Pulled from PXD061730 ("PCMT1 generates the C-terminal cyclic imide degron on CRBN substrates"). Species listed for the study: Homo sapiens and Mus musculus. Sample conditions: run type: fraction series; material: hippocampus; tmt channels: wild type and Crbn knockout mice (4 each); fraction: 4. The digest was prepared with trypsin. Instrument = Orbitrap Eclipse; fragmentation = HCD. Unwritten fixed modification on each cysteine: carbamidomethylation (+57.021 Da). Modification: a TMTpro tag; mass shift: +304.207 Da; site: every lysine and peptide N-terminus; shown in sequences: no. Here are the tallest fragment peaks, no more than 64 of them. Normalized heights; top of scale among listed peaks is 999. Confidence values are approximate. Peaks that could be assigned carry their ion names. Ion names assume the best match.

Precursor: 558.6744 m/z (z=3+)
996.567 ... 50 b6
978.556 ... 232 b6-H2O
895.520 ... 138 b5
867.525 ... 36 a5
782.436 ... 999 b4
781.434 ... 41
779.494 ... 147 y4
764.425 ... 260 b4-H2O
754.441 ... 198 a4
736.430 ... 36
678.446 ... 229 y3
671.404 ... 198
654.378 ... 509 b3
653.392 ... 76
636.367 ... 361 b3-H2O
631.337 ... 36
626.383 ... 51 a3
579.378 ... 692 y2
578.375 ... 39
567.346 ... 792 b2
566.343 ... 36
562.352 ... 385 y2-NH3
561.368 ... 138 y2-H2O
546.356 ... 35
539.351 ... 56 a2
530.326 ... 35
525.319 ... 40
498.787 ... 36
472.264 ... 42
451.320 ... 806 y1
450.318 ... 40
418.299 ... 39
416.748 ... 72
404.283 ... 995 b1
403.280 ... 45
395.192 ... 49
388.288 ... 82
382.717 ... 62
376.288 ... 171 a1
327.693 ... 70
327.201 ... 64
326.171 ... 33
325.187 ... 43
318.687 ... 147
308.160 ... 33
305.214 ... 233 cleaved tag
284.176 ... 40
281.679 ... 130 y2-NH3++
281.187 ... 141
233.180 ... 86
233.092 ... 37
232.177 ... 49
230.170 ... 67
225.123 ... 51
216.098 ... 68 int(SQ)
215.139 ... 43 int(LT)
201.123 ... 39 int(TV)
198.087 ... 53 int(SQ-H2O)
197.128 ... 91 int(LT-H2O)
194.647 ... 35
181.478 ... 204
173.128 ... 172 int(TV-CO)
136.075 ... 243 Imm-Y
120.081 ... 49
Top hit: VYSQLTVQK, 0.70 or VYSQITVQK, 0.30
Precursor neutral mass: 1673.001 Da